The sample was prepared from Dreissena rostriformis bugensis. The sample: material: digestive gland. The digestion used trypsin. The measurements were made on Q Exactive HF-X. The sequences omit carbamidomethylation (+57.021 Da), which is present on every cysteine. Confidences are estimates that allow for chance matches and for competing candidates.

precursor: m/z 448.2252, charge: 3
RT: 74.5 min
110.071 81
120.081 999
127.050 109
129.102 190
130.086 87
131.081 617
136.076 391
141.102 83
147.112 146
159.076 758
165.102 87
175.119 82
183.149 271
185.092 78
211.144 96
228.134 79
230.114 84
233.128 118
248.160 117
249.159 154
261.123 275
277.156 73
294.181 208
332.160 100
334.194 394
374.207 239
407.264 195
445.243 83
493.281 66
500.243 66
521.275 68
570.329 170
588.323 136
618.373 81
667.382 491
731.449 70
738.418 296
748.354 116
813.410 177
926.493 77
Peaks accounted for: 147.112 [y1 +K] | 248.160 [y2 +T] | 500.243 [y4 +HD] | 813.410 [y7 +ALE] | 926.493 [y8 +I] | 129.102 [y1-H2O] | 130.086 [y1-NH3] | 110.071 [immonium H] | 120.081 [immonium F]
ID: GDFPIALEHDTK - very likely
Chemical formula: C60H91N15O20 | Precursor error: -2.0 ppm | Explained intensity: 24% | Cleavages seen: 5 of 11 | Order not fixed by the main ion series: G1-P4, A6-E8, H9-D10